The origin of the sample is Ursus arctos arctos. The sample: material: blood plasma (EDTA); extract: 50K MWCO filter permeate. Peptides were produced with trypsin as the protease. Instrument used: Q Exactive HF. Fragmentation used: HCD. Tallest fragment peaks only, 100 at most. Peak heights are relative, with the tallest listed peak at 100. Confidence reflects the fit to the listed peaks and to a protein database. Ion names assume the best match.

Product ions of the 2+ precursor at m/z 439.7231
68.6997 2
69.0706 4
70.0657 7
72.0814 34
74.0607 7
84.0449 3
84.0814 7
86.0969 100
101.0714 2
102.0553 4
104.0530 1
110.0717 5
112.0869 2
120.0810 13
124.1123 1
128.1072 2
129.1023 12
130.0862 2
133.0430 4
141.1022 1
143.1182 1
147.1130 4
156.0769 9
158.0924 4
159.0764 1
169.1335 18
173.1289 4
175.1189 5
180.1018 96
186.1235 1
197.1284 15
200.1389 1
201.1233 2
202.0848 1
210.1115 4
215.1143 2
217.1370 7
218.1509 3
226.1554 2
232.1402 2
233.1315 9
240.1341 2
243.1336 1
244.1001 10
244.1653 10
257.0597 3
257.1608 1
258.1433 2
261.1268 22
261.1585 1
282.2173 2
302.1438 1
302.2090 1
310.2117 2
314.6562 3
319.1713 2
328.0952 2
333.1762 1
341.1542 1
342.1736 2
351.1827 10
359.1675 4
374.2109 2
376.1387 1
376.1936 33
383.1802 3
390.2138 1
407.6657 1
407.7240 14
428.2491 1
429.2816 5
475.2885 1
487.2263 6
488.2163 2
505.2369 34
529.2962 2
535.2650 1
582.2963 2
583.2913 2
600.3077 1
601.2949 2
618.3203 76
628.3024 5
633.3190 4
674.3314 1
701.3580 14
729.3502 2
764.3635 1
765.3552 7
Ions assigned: 175.1189: y1 | 232.1402: y2 | 319.1713: y3 | 376.1936: y4 | 505.2369: y5 | 618.3203: y6 | 765.3552: y7 | 383.1802: y7(2+) | 261.1268: b2 | 374.2109: b3 | 158.0924: y1-NH3 | 215.1143: y2-NH3 | 302.1438: y3-NH3 | 359.1675: y4-NH3 | 487.2263: y5-H2O | 600.3077: y6-H2O | 601.2949: y6-NH3 | 701.3580: y7-CH4SO | 351.1827: y7-CH4SO(2+) | 197.1284: b2-CH4SO | 310.2117: b3-CH4SO | 233.1315: a2 | 407.7240: precursor-CH4SO(2+) | 243.1336: internal-LE | 84.0449: immonium E-H2O | 86.0969: immonium L/I | 102.0553: immonium E | 104.0530: immonium M | 112.0869: immonium R-NH3
Possible peptides: {"IM(+15.99)LEGSGR": "very strong"}
Mods: oxidation on M2; Theoretical neutral mass: 877.4328 Da; Share of listed intensity explained: 53%; Precursor neutral mass: 877.432 Da